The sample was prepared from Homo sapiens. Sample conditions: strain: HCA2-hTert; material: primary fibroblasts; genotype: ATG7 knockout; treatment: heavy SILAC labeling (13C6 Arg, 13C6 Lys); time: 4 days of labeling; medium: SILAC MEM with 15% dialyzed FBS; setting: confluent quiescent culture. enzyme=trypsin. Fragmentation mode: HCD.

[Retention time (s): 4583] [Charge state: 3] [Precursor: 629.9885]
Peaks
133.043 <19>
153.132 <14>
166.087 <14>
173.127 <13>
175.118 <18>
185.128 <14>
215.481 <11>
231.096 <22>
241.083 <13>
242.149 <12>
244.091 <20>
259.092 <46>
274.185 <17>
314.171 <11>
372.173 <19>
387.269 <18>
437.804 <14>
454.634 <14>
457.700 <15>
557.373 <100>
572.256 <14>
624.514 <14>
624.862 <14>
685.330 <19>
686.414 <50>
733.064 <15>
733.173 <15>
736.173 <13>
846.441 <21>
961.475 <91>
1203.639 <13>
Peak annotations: 175.12 -> y1; 274.19 -> y2; 387.27 -> y3; 557.37 -> y5; 686.41 -> y6; 846.44 -> y7; 961.48 -> y8; 259.09 -> b2; 372.17 -> b3; 685.33 -> b6; 241.08 -> b2-H2O; 231.10 -> a2; 185.13 -> internal-IA; 242.15 -> internal-LQ; 244.09 -> internal-QD; 314.17 -> internal-IAE; 133.04 -> immonium C(cam)
Assignment: EELIAELQDC[Carbamidomethyl]EGLIVR selected as M+1
Certainty: 0.90
Runners-up: none
Modified residues: carbamidomethylation on C10; Share of listed intensity explained: 72%; Bonds covered: 10 of 15; Source protein: D-3-phosphoglycerate dehydrogenase (PHGDH, O43175); Organism: Homo sapiens; Residues the ladder does not order: I4-E6, L7-Q8, G12-L13